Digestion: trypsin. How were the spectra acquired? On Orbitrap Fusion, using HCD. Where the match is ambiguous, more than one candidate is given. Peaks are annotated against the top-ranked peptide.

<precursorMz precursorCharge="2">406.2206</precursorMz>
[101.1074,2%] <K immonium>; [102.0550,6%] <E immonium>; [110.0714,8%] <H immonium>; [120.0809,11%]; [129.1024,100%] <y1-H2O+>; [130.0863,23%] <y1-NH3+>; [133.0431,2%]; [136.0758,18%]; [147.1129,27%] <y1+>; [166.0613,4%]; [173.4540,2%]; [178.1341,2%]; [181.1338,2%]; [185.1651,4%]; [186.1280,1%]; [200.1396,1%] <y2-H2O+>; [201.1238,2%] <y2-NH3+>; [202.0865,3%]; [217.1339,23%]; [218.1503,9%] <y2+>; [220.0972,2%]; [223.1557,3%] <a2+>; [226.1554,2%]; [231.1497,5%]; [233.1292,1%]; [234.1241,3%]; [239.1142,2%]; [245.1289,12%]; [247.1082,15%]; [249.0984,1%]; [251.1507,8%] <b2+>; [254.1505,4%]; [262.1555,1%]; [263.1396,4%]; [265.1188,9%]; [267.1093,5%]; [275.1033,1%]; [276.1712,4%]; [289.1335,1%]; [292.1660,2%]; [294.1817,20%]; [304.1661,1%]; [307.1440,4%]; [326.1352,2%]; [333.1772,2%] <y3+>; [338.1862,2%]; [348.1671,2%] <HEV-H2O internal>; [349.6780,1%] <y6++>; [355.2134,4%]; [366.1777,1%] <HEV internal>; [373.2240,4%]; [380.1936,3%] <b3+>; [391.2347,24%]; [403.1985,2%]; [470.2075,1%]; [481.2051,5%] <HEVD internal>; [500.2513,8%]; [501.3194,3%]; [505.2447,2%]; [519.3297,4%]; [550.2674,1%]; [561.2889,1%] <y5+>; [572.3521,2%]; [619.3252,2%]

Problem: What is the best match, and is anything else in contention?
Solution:
- LHEVDAK [99%]

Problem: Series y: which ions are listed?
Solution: y1, y2, y3, y5 and y6.